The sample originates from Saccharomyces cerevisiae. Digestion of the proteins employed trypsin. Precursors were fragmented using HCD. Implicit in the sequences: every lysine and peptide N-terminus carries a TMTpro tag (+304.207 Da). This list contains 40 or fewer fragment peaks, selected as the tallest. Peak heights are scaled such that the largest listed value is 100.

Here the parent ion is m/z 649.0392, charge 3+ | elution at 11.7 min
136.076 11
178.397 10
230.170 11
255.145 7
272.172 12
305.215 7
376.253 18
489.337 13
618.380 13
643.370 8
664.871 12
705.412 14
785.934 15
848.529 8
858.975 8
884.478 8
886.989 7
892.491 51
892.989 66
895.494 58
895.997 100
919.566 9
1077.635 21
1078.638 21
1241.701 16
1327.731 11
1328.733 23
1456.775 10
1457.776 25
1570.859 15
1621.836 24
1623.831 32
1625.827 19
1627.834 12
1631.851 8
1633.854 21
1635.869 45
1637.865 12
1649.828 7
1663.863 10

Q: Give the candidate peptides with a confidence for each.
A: AIESYGTASGKPR (0.99)

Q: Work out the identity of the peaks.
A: 136.076 [imm Y], 255.145 [y2-NH3], 272.172 [y2], 305.215 [intact tag], 376.253 [b1], 489.337 [b2], 618.380 [b3], 643.370 [p-NH3(3+)], 705.412 [b4], 848.529 [y5], 919.566 [y6], 1077.635 [y8], 1078.638 [y8+i], 1327.731 [y10], 1456.775 [y11]

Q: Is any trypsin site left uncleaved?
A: Missed sites: 0.

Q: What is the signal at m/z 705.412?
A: For m/z 705.412, the assignment is b4: the first 4 residues (AIES), charge 1+.